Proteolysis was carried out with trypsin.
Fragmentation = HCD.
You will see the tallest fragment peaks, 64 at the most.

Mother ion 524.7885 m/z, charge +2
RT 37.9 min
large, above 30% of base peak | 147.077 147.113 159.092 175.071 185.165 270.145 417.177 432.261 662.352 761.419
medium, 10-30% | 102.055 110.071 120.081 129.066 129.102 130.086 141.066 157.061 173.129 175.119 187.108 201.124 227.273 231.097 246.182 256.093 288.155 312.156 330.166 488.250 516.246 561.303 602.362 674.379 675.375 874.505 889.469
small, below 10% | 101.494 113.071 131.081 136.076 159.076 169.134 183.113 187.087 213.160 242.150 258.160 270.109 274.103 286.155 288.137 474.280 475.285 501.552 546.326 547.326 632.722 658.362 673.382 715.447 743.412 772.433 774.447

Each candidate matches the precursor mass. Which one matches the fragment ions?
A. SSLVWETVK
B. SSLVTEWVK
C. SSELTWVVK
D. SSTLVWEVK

Answer: B
The matched b and y ions number 7 for A, 9 for B, 4 for C and 5 for D.

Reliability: almost certain
Marked peaks:
102.055,imm. E
129.102,y1-H2O
130.086,y1-NH3
147.077,a2
147.113,y1
157.061,b2-H2O
159.092,imm. W
173.129,internal-SL-CO
175.071,b2
183.113,internal-SL-H2O
185.165,internal-LV-CO
201.124,internal-SL
213.160,internal-LV
231.097,internal-TE
246.182,y2
258.160,internal-WV-CO
270.145,b3-H2O
286.155,internal-WV
288.155,b3
312.156,internal-VTE-H2O
330.166,internal-VTE
417.177,internal-TEW
432.261,y3
516.246,internal-VTEW
561.303,y4
662.352,y5
743.412,y6-H2O
761.419,y6
874.505,y7